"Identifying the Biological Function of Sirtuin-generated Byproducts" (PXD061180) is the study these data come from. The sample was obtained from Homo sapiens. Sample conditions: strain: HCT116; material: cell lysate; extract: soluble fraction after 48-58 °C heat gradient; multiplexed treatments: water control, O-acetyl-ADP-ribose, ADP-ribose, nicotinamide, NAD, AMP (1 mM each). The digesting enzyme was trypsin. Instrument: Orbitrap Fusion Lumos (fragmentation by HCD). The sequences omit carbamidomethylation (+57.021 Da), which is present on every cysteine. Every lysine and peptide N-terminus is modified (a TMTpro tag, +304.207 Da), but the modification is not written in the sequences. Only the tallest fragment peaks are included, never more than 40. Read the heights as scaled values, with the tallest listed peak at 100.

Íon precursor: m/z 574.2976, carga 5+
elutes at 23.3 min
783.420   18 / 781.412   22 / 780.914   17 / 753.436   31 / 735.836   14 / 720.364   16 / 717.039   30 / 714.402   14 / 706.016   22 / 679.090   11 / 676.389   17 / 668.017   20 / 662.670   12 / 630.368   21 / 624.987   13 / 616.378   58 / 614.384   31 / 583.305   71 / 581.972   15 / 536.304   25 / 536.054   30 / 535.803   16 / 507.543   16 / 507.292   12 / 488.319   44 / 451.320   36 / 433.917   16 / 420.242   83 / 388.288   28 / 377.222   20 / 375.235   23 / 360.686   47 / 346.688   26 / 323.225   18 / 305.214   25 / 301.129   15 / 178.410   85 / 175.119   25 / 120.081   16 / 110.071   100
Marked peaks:
* 175.119 = y1 +R
* 375.235 = y3 +SL
* 488.319 = y4 +L
* 616.378 = y5 +Q
* 753.436 = y6 +H
* 377.222 = y6^2+
* 420.242 = b1 +D
* 583.305 = b2 +Y
* 720.364 = b3 +H
* 360.686 = b3^2+
* 433.917 = b5^3+ +FK
* 662.670 = b11^3+
* 301.129 = internal YH
* 110.071 = H immonium
* 120.081 = F immonium
* 305.214 = intact tag
Putative peptide: DYHFKVDNDENEHQLSLR (confidence 99%)
Calculated monoisotopic mass: 2866.4495 Da
Share of listed intensity explained: 52%
Protein: Nucleophosmin (NPM1, P06748)
Protein positions: 28-45
Taxon: Homo sapiens
Neutral mass: 2866.452 Da